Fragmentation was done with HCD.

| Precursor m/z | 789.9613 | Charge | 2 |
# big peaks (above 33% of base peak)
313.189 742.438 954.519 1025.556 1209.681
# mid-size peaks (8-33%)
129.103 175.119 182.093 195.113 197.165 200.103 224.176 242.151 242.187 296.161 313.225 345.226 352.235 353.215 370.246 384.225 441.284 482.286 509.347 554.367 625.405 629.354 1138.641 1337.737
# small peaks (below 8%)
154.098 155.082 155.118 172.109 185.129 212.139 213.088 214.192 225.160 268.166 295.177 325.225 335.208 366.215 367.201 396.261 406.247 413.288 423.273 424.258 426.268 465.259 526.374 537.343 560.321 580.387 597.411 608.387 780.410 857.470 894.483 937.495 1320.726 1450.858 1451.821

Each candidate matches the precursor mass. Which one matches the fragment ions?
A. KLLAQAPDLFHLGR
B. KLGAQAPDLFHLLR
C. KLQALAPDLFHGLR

Pick C, KLQALAPDLFHGLR. Looking at matched b and y ions, we get 12 for A, 5 for B and 16 for C.

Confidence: 0.99
Ions assigned: 175.12 = y1 | 345.23 = y3 | 482.29 = y4 | 629.35 = y5 | 742.44 = y6 | 857.47 = y7 | 954.52 = y8 | 1025.56 = y9 | 1138.64 = y10 | 1209.68 = y11 | 1337.74 = y12 | 242.19 = b2 | 370.25 = b3 | 441.28 = b4 | 554.37 = b5 | 625.41 = b6 | 465.26 = y4-17 | 937.50 = y8-17 | 224.18 = b2-18 | 225.16 = b2-17 | 352.24 = b3-18 | 353.22 = b3-17 | 423.27 = b4-18 | 424.26 = b4-17 | 537.34 = b5-17 | 214.19 = a2 | 413.29 = a4 | 526.37 = a5 | 597.41 = a6 | 172.11 = int(QA-28) | 185.13 = int(AL) | 200.10 = int(QA) | 213.09 = int(PD) | 242.15 = int(LQ) | 313.19 = int(LQA) | 384.23 = int(QALA)